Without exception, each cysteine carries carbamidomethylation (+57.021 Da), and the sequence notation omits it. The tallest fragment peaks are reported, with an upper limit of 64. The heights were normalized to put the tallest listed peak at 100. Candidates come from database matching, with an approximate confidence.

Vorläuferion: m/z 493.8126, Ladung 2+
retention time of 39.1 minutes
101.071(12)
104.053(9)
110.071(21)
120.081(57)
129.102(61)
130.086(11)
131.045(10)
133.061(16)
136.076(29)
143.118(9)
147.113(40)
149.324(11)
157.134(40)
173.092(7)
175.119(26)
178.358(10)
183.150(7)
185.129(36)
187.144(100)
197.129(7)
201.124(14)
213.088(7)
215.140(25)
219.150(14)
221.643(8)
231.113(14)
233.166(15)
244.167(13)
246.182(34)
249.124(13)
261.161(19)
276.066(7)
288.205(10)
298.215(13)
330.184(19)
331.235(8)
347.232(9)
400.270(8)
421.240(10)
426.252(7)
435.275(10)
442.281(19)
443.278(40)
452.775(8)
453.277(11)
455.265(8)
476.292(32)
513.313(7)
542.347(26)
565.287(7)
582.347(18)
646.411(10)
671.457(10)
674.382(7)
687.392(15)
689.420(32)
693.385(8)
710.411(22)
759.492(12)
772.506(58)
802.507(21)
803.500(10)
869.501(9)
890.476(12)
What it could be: {"AILFVPK[+43.0058]R": 0.90}
Formula: C47H79N13O10; Monoisotopic mass: 985.6073 Da; Precursor error: +3.4 ppm; Backbone bonds with an ion: 5 of 7; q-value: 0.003; Residues whose order the peaks leave open: A1-I2, P6-K7
Assigned peaks:
| m/z | ion |
|---|---|
| 120.08 | imm. F |
| 157.13 | a2+ |
| 175.12 | y1+ |
| 185.13 | b2+ |
| 298.22 | b3+ |
| 426.25 | y3-NH3+ |
| 443.28 | y3+ |
| 542.35 | y4+ |
| 689.42 | y5+ |
| 802.51 | y6+ |

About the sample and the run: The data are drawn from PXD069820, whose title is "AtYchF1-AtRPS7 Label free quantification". The sample analysed here came from Arabidopsis thaliana. Experimental condition: material: whole seedlings; time: 11 days old. Protease for the digest: trypsin. Instrument used: Orbitrap Fusion Lumos. Fragmentation used: HCD.